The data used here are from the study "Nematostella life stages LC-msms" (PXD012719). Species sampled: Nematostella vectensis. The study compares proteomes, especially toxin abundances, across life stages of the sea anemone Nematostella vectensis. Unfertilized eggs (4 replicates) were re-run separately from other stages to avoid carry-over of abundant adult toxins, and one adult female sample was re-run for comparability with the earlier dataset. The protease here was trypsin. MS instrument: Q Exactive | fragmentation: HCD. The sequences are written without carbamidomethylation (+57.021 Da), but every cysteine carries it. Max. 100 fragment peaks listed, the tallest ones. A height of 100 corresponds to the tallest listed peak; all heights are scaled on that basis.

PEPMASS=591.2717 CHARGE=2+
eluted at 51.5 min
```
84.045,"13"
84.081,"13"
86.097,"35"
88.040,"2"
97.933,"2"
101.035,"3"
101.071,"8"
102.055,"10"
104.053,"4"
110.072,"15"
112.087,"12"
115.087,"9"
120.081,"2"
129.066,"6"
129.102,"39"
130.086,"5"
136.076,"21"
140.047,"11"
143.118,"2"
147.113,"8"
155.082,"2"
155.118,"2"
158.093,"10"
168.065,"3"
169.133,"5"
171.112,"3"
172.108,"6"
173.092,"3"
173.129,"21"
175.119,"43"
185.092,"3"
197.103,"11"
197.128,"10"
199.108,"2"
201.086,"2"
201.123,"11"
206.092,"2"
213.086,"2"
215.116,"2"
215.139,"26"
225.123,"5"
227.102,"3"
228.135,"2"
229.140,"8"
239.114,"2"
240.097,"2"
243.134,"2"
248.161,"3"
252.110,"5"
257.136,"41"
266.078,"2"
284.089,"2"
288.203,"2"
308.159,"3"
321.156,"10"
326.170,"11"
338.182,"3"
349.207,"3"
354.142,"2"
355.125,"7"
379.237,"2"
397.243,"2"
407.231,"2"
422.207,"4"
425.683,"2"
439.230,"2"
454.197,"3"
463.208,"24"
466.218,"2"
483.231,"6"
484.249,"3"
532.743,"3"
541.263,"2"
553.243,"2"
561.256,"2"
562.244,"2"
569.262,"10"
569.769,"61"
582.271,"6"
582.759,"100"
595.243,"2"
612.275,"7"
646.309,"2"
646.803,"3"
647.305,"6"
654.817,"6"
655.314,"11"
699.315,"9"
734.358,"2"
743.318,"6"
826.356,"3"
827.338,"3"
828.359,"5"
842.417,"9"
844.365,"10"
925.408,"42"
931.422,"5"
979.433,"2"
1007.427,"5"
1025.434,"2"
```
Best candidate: [Carbamyl]-GRPEEMTYR
Confidence in the match: 75%
Competing matches: nothing close
Neutral mass: 1180.529 Da
Assignments: 84.045 (imm E-H2O), 101.035 (b1), 102.055 (imm E), 104.053 (imm M), 112.087 (imm R-NH3), 136.076 (imm Y), 158.093 (y1-NH3), 175.119 (y1), 199.108 (internal-PE-CO), 227.102 (internal-PE), 229.140 (a2), 257.136 (b2), 321.156 (y2-NH3), 338.182 (y2), 422.207 (y3-NH3), 439.230 (y3), 454.197 (y7-H2O^2), 463.208 (y7^2), 483.231 (b4), 532.743 (y8-NH3^2), 541.263 (y8^2), 553.243 (y4-NH3), 582.271 (precursor-H2O^2), 582.759 (precursor-NH3^2), 595.243 (b5-NH3), 612.275 (b5), 699.315 (y5), 743.318 (b6), 826.356 (b7-H2O), 827.338 (b7-NH3), 828.359 (y6), 844.365 (b7), 925.408 (y7), 979.433 (a8), 1007.427 (b8)